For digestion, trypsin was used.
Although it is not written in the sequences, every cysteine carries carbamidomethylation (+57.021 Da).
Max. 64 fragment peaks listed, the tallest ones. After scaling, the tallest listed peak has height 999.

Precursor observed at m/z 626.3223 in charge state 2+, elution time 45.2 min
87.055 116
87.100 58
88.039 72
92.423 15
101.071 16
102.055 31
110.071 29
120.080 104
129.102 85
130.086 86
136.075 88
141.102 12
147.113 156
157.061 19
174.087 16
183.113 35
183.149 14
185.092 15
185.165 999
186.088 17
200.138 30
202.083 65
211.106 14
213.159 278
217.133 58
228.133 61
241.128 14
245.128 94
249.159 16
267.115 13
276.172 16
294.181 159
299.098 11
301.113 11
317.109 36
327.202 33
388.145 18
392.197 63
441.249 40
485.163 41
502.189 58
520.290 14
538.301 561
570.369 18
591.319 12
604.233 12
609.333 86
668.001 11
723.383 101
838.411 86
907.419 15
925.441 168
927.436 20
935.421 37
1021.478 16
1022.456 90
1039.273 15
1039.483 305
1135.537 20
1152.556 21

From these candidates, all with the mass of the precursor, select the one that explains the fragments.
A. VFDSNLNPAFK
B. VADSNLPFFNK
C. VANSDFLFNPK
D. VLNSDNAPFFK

Option D: VLNSDNAPFFK. Matched fragment ions of the b and y series: 3 for A, 2 for B, 2 for C and 12 for D.

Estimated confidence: confident
What each peak is:
87.06 N immonium
88.04 D immonium
120.08 F immonium
129.10 y1-H2O
130.09 y1-NH3
147.11 y1
174.09 internal-NS-CO
185.17 a2
186.09 internal-NA
200.14 internal-LN-CO
202.08 internal-NS
213.16 b2
217.13 internal-PF-CO
228.13 internal-LN
245.13 internal-PF
276.17 y2-H2O
294.18 y2
299.10 internal-NSD-H2O
301.11 internal-DNA
317.11 internal-NSD
327.20 b3
388.15 internal-SDNA
392.20 internal-PFF
441.25 y3
520.29 y4-H2O
538.30 y4
609.33 y5
723.38 y6
838.41 y7
925.44 y8
1021.48 y9-H2O
1022.46 y9-NH3
1039.48 y9
1135.54 y10-NH3
1152.56 y10